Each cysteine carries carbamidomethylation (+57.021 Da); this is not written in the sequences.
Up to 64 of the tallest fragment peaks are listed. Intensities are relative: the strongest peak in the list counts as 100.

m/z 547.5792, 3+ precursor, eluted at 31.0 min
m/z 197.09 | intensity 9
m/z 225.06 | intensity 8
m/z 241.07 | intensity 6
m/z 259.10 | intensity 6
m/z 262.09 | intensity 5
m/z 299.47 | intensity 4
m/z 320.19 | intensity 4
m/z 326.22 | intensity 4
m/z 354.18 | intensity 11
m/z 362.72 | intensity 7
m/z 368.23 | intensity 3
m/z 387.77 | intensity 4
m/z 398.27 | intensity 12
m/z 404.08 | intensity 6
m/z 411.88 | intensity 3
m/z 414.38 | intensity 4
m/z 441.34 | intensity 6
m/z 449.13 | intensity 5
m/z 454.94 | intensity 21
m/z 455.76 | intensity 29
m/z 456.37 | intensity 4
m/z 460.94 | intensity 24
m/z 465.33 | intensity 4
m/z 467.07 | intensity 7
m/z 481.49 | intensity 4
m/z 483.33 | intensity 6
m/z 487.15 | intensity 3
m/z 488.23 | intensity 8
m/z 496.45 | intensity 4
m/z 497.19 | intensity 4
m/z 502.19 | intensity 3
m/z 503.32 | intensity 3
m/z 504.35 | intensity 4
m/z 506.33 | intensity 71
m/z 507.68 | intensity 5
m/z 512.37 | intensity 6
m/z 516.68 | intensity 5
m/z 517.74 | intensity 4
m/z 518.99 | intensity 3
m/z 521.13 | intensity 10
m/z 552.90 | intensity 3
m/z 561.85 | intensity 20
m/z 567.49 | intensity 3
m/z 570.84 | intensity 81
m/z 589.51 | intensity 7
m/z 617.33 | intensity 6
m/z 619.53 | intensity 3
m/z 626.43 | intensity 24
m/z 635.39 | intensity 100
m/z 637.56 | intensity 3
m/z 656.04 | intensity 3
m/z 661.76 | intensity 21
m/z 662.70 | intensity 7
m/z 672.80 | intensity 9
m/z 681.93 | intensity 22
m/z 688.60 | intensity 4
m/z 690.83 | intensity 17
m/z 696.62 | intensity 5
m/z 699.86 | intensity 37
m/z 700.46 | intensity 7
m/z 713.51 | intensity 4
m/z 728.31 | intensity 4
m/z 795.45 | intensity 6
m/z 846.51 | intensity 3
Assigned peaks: 795.45 [y6], 398.27 [y6++], 455.76 [y7++], 506.33 [y8++], 570.84 [y9++], 635.39 [y10++], 699.86 [y11++], 561.85 [y9-H2O++], 626.43 [y10-H2O++], 690.83 [y11-H2O++], 225.06 [b2-H2O], 354.18 [b3-H2O]
Top candidate: ELEEETN(+0.98)AFNCRK, 0.98
Modifications: deamidation on N7 | Formula: C67H105N19O27S | Error: +0.6 ppm | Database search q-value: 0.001 | Protein's organism: Rattus norvegicus

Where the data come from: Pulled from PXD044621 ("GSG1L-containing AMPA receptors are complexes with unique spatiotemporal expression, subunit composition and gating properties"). Sample source (organism): Rattus norvegicus. Sample details: material: brain membranes; extract: affinity purified protein complexes, in-gel tryptic digest. Proteins were subjected to digestion with trypsin. Run on LTQ Orbitrap Elite. Fragments were measured at unit resolution, so match them within 0.5 m/z.